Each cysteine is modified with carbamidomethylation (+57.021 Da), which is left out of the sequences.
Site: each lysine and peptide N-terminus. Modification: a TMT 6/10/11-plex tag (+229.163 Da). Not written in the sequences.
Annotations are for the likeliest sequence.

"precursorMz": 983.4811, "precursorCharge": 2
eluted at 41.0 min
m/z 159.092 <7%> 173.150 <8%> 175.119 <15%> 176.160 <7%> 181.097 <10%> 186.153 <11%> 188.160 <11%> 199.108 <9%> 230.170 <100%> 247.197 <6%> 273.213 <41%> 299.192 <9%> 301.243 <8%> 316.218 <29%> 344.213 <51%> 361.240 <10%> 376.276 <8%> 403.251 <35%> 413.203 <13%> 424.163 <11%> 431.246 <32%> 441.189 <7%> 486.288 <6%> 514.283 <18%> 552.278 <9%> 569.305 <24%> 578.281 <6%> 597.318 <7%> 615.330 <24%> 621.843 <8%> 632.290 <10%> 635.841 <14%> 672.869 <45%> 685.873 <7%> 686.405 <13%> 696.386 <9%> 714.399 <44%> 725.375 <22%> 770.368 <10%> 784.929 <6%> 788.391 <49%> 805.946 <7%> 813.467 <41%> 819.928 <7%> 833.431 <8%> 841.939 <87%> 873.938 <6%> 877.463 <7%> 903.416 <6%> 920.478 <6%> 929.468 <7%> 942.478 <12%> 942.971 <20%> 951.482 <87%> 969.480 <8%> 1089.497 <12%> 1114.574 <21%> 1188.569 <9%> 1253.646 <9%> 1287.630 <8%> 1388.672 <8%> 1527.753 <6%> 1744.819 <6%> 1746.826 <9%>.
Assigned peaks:
  632.290 y7
  788.391 y8
  903.416 y9
  1089.497 y10
  1188.569 y11
  1287.630 y12
  1388.672 y13
  344.213 b1
  431.246 b2
  578.281 b3
  877.463 b6
  873.938 b13++
  514.283 b3-CH4SO
  615.330 b4-CH4SO
  714.399 b5-CH4SO
  813.467 b6-CH4SO
  1114.574 b8-CH4SO
  316.218 a1
  403.251 a2
  951.482 precursor-CH4SO++
  413.203 internal-PTVD
  159.092 immonium W
  230.170 intact tag
Proposed peptides:
* NSM(ox)TVVWDRPTVDGGS [99%]
PTMs: oxidation on M3
Theoretical neutral mass: 1964.9465 Da
Explained intensity: 53%
Bond coverage: 10 of 15
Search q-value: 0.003
Organism: Mus musculus
Neutral mass: 1964.948 Da
Order not fixed by the main ion series: P10-D13, G14-S16

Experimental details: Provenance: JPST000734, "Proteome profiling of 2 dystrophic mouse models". The sample was prepared from Mus musculus. Conditions of this sample: strain: C57BL/6 background; material: tibialis anterior muscle; health: mixed: healthy and Duchenne muscular dystrophy models; time: 16 weeks of age; multiplexed genotypes: wild type, mdx, mdx52 (3 mice each); fraction: IEF fraction 24. Cleaved with trypsin. Data were collected with HCD fragmentation on Q Exactive.